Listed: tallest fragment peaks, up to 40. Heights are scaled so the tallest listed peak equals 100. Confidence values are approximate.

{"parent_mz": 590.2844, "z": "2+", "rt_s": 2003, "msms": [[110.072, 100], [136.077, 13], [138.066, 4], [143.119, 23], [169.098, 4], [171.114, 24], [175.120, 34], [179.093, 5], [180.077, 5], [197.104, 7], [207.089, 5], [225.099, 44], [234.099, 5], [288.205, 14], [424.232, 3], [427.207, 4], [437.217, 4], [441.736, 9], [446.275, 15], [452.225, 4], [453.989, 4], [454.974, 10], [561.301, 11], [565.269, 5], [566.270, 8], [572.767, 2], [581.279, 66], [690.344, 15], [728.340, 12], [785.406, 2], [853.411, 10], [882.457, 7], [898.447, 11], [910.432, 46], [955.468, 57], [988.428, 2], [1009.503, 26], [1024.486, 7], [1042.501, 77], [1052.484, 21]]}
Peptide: HSGGLYQFDR
How sure: near certain
Mods: none; Molecular formula: C52H74N16O16; Theoretical neutral mass: 1178.5469 Da; Precursor mass error: +6.2 ppm; Matched intensity: 68%; Source protein: Acyl-coenzyme A thioesterase MBLAC2 (MBLAC2, Q68D91); Position in protein: 88-97; Order not shown by the fragments: G4-L5, Y6-Q7, F8-D9
Fragment matches: immonium H (110.072), immonium Y (136.077), GL-CO internal (143.119), GL internal (171.114), y1 (175.120), a2 (197.104), b2-H2O (207.089), b2 (225.099), a5 (424.232), y3 (437.217), b5 (452.225), parent-H2O^2 (581.279), y5 (728.340), y7 (898.447), y8 (955.468), b9-NH3 (988.428), y9-H2O (1024.486), y9 (1042.501)

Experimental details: The sample was obtained from Homo sapiens. Peptides were fragmented with HCD.